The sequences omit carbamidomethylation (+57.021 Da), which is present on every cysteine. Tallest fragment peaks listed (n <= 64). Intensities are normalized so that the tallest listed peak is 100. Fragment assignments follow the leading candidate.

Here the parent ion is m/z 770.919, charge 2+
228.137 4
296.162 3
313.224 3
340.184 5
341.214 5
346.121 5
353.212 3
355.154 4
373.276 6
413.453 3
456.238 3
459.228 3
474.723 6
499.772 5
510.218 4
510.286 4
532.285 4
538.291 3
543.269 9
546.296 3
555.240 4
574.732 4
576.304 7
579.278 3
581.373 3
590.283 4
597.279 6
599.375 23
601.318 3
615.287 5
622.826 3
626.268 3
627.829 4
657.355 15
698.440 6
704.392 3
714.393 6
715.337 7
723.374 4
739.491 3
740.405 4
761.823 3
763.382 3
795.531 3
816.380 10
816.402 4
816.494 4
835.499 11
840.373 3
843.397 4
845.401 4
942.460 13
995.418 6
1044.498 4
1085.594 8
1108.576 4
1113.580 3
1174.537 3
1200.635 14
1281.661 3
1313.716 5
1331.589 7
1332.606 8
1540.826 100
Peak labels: 373.276 is y3 +LIK, 599.375 is y5 +PE, 698.440 is y6 +V, 835.499 is y7 +H, 1085.594 is y9 +SY, 1200.635 is y10 +D, 1313.716 is y11 +L, 657.355 is y11²⁺, 228.137 is b2 +NL, 341.214 is b3 +L, 456.238 is b4 +D, 543.269 is b5 +S, 843.397 is b7 +YH, 942.460 is b8 +V, 1281.661 is b11 +PEL, 581.373 is y5-H2O, 313.224 is a3, 1540.826 is p, 340.184 is int(PEL)
Top hit: NLLDSYHVPELIK
Estimated probability: 0.99
Other candidates: none found
Modified residues: none | Calculated monoisotopic mass: 1539.8297 Da | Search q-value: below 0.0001 | Protein match: Leucine-rich PPR motif-containing protein, mitochondrial (LRPPRC, A0AAA9SR44) | Protein positions: 639-651 | Neutral mass: 1539.823 Da | Stretches of unproven order: N1-L2, P9-E10, I12-K13

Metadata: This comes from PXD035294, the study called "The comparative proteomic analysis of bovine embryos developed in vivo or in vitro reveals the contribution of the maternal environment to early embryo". Sample species: Bos taurus. The proteins had been digested by trypsin. Acquired on timsTOF.